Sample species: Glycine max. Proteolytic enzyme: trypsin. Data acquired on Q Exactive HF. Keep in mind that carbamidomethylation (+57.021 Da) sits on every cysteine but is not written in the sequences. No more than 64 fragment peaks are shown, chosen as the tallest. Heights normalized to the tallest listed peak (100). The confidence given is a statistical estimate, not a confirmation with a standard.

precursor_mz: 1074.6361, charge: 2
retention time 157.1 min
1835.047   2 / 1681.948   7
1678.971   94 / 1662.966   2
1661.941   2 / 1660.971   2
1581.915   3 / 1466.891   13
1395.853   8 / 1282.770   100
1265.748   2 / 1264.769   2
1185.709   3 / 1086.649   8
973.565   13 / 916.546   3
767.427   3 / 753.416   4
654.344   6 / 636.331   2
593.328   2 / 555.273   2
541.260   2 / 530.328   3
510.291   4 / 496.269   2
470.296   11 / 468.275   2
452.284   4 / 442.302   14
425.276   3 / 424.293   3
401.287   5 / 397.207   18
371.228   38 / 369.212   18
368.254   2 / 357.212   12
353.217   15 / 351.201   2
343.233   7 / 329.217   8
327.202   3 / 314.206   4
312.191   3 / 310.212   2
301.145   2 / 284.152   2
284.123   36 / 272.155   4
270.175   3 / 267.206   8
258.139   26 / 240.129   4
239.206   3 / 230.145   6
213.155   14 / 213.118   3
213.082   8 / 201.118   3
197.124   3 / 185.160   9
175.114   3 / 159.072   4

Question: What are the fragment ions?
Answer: 401.287: y3 +LLR; 530.328: y4 +E; 916.546: y8; 973.565: y9 +G; 1086.649: y10 +I; 1185.709: y11 +V; 1282.770: y12 +P; 1395.853: y13 +I; 1466.891: y14 +A; 1581.915: y15 +D; 1678.971: y16 +P; 1835.047: y18 +GV; 314.206: b3 +IVT; 371.228: b4 +G; 470.296: b5 +V; 753.416: b8 +PDA; 1264.769: y12-H2O; 1265.748: y12-NH3; 1660.971: y16-H2O; 1661.941: y16-NH3; 353.217: b4-H2O; 452.284: b5-H2O; 343.233: a4; 442.302: a5; 284.123: int PDA; 310.212: int IPV; 357.212: int VTGV; 397.207: int PDAI; 593.328: int PDAIPV

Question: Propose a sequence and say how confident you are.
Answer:
1. IVTGVPDAIPVIGSSLVELLR (very strong)